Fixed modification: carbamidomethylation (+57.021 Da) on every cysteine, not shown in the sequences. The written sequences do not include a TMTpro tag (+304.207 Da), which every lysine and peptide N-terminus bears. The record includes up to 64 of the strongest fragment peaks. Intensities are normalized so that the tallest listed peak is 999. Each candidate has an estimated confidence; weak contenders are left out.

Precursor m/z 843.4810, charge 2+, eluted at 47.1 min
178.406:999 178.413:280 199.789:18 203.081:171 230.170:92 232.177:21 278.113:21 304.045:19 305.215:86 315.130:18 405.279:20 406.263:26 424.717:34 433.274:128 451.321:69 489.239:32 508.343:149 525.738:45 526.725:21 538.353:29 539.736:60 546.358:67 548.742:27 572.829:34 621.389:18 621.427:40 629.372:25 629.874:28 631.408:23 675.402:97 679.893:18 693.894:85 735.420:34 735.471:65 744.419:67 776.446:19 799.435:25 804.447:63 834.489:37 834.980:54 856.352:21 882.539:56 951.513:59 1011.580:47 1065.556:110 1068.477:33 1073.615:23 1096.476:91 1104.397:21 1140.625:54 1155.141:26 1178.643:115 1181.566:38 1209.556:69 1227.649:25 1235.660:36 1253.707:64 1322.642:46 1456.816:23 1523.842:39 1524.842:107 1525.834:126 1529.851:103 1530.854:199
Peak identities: 451.321 y1+ +K, 508.343 y2+ +G, 621.427 y3+ +I, 735.471 y4+ +N, 882.539 y5+ +F, 1011.580 y6+ +E, 1140.625 y7+ +E, 1253.707 y8+ +I, 433.274 b1+ +Q, 546.358 b2+ +I, 675.402 b3+ +E, 804.447 b4+ +E, 951.513 b5+ +F, 1065.556 b6+ +N, 1178.643 b7+ +I, 1235.660 b8+ +G, 405.279 a1+, 776.446 a4+, 834.489 precursor-H2O++, 834.980 precursor-NH3++, 305.215 whole tag
Hits:
1. QIEEFNIGK - strong
Mods: only the fixed ones
Chemical formula: C64[13C]14H126N14[15N]4O22
Theoretical neutral mass: 1684.9645 Da
Mass error: -10.1 ppm
Intensity explained: 31%
Cleavages seen: 8 of 8
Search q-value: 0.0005
Protein match: Small ribosomal subunit protein uS9m (MRPS9, P82933)
Location: 77-85
Organism: Homo sapiens

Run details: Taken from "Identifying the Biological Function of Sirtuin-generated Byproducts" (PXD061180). The sample was obtained from Homo sapiens. Sample details: strain: HCT116; material: cell lysate; extract: soluble fraction after 48-58 °C heat gradient; multiplexed treatments: water control, O-acetyl-ADP-ribose, ADP-ribose, nicotinamide, NAD, AMP (1 mM each). Protease used: trypsin. Acquisition: HCD on Orbitrap Fusion Lumos.